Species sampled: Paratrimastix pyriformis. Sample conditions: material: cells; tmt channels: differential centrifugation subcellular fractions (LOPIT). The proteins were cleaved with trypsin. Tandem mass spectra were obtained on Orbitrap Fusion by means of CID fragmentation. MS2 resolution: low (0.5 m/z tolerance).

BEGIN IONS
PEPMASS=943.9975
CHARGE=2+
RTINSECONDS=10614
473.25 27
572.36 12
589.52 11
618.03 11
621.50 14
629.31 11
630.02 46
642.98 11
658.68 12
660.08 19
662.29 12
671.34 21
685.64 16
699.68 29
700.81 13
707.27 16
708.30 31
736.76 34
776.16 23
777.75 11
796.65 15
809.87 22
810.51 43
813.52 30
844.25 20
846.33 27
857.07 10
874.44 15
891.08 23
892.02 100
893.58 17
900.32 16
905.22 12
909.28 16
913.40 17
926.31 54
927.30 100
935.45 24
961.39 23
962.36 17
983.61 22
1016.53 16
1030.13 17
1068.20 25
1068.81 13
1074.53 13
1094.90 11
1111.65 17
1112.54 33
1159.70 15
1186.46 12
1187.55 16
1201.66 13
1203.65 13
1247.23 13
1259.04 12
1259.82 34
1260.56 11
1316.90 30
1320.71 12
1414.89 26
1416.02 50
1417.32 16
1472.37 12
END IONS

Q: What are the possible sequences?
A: (tmt)-GADLNLIGQFGVGFYS (confidence 99%)

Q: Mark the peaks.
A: 572.36: y5+, 629.31: y6+, 776.16: y7+, 961.39: y9+, 1074.53: y10+, 1187.55: y11+, 813.52: b6+, 926.31: b7+, 983.61: b8+, 1111.65: b9+, 473.25: y4+ or b3+, 1414.89: b12+ or y13+, 962.36: y9+ iso1

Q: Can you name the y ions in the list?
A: y5, y6, y7, y9, y10 and y11.